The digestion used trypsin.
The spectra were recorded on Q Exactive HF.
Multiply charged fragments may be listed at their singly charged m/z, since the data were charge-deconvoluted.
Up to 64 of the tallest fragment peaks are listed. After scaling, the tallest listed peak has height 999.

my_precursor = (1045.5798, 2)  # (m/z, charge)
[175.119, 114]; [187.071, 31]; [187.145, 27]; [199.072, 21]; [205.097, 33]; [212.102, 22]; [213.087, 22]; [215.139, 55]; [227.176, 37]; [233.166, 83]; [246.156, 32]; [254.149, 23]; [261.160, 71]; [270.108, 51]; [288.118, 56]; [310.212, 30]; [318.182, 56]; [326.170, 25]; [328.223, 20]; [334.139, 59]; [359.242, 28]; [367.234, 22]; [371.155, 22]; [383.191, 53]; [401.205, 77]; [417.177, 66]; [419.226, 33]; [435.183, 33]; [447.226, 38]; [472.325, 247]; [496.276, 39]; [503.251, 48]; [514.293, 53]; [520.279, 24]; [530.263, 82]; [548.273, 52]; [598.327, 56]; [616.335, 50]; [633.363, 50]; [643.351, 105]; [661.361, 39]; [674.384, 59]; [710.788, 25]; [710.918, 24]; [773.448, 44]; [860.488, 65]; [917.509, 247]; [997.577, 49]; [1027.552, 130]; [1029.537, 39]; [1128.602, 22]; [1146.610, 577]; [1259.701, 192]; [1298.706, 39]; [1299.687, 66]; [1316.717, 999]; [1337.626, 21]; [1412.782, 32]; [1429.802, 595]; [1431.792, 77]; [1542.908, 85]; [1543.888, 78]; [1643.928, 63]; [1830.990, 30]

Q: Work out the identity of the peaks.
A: 175.119 y1, 246.156 y2, 359.242 y3, 472.325 y4, 674.384 y6, 773.448 y7, 860.488 y8, 917.509 y9, 1146.610 y11, 1259.701 y12, 1316.717 y13, 1429.802 y14, 1542.908 y15, 1643.928 y16, 261.160 b2, 318.182 b3, 447.226 b4, 548.273 b5, 661.361 b6, 1027.552 y10-H2O, 1128.602 y11-H2O, 1298.706 y13-H2O, 1412.782 y14-NH3, 530.263 b5-H2O, 643.351 b6-H2O, 1299.687 b13-H2O, 233.166 a2, 520.279 a5, 633.363 a6, 187.071 internal-GE, 187.145 internal-TI-CO, 205.097 internal-FG, 215.139 internal-TI, 227.176 internal-IL, 270.108 internal-GET-H2O, 288.118 internal-GET, 310.212 internal-TIL-H2O, 328.223 internal-TIL, 334.139 internal-FGE, 401.205 internal-GETI

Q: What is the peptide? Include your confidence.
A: LFGETILGLTQGSVSDLLAR - 99%

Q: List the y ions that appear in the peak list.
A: y1, y2, y3, y4, y6, y7, y8, y9, y11, y12, y13, y14, y15 and y16.